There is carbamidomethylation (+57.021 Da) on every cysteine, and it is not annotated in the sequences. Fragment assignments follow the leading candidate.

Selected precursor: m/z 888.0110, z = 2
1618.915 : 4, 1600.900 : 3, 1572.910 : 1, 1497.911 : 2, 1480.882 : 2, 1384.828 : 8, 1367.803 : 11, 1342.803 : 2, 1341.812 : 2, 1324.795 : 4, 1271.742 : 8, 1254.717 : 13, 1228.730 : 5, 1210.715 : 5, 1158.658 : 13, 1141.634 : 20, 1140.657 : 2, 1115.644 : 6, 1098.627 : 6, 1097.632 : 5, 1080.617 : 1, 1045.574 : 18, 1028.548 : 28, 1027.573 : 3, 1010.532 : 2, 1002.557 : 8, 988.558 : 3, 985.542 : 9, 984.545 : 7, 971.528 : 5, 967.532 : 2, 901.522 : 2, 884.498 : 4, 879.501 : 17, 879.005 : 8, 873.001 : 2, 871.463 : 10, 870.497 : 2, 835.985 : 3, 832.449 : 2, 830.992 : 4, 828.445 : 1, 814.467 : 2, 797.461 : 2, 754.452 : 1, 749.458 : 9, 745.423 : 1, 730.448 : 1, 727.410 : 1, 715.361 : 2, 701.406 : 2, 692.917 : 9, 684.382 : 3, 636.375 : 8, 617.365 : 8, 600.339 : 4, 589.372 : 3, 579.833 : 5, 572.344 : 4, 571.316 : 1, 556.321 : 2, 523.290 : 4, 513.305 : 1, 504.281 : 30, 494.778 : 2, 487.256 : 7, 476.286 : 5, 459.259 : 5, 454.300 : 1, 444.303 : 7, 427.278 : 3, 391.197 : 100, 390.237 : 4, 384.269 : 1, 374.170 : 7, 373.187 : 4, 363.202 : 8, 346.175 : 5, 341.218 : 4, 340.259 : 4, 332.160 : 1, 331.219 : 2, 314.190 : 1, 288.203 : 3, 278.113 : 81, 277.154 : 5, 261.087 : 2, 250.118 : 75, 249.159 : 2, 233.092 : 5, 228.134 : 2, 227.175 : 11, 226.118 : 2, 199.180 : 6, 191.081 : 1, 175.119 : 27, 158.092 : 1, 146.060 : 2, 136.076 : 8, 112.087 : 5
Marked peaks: y1 +R (175.12), y2 +R (331.22), y3 +L (444.30), y5 +QE (701.41), y7 +SL (901.52), y8 +S (988.56), y8^2+ (494.78), y9 +G (1045.57), y9^2+ (523.29), y10 +L (1158.66), y10^2+ (579.83), y11 +L (1271.74), y11^2+ (636.38), y12 +L (1384.83), y12^2+ (692.92), y13 +I (1497.91), y13^2+ (749.46), y14^2+ +Y (830.99), b2 +NY (278.11), b3 +I (391.20), b4 +L (504.28), b5 +L (617.37), b6 +L (730.45), b14 (1600.90), y1-NH3 (158.09), y2-NH3 (314.19), y3-NH3 (427.28), y4-NH3 (556.32), y5-NH3 (684.38), y6-NH3 (797.46), y7-NH3 (884.50), y8-NH3 (971.53), y9-H2O (1027.57), y9-NH3 (1028.55), y10-H2O (1140.66), y10-NH3 (1141.63), y10-NH3^2+ (571.32), y11-NH3 (1254.72), y12-NH3 (1367.80), y13-NH3 (1480.88), b2-NH3 (261.09), b3-H2O (373.19), b3-NH3 (374.17), b4-NH3 (487.26), b5-NH3 (600.34), a2 (250.12), a3 (363.20), a4 (476.29), a5 (589.37), a14 (1572.91), parent-H2O^2+ (879.01), parent-NH3^2+ (879.50), int. IL-CO (199.18), int. IL (227.18), int. YI-CO (249.16), int. YI (277.15), int. ILL (340.26), int. YIL (390.24), immonium R-NH3 (112.09), immonium Y (136.08)
Call: NYILLLGSSLQELRR
Match probability: 0.99
Runners-up: none
Modifications: none; Elemental formula: C79H135N23O23; Calculated mass: 1774.0101 Da; Precursor mass error: -1.5 ppm; Intensity explained: 83%; Observed mass: 1774.007 Da; Stretches of unproven order: S9-L10, Q11-E12

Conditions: Conditions of this sample: run type: standard. Precursor fragmentation: HCD. These are synthetic peptides, not a digest.